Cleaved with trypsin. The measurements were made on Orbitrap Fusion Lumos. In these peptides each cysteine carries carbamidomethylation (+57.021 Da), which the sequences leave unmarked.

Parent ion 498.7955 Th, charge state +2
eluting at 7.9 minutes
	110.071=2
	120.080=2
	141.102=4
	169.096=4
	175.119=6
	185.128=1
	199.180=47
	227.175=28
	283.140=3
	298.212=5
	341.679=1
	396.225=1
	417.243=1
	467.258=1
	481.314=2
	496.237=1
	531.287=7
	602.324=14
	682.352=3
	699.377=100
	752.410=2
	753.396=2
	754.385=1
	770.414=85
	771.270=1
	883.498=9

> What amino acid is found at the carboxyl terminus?
Arginine, symbol R.

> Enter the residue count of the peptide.
The peptide has 9 residues.

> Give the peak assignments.
175.119 = y1 +R | 417.243 = y3 +LE | 531.287 = y4 +N | 602.324 = y5 +A | 699.377 = y6 +P | 770.414 = y7 +A | 883.498 = y8 +I | 227.175 = b2 +II | 298.212 = b3 +A | 682.352 = y6-NH3 | 341.679 = y6-NH3++ | 752.410 = y7-H2O | 199.180 = a2 | 141.102 = internal AP-CO | 169.096 = internal AP | 185.128 = internal IA | 283.140 = internal PAN | 396.225 = internal PANL

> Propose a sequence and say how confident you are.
{"IIAPANLER": "90%"}

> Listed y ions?
y1, y3, y4, y5, y6, y7 and y8.

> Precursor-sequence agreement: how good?
The expected m/z is 498.7955, making the error +0.1 ppm.